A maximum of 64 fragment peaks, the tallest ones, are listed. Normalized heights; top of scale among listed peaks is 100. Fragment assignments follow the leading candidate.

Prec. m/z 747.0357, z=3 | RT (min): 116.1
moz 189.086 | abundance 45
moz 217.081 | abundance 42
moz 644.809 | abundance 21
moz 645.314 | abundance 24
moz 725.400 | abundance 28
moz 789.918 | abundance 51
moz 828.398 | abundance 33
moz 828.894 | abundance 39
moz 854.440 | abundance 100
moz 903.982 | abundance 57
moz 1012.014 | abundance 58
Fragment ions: 725.400 = y13++ | 789.918 = y14++ +E | 854.440 = y15++ +E | 903.982 = y16++ +V | 1012.014 = y18++ +SE | 217.081 = b2+ +SE | 189.086 = a2+
Peptide: SESEVEEAAAIIAQRPD[+57.0215]NPR
ID confidence: 0.30
Also possible: other 0.70

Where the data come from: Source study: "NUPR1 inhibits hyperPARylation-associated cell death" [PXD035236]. Organism of origin: Homo sapiens. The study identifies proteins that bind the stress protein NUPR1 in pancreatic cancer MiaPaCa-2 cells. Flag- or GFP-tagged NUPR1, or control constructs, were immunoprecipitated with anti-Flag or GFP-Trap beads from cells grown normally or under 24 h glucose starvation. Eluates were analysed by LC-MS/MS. Conditions of this sample: strain: MiaPaCa-2; material: cell lysate immunoprecipitate; genotype: GFP-NUPR1 overexpression; treatment: control (complete DMEM); time: 24 h; extract: anti-GFP immunoprecipitation (GFP-Trap). Proteins were cut into peptides with trypsin. Measured on Q Exactive Plus (HCD).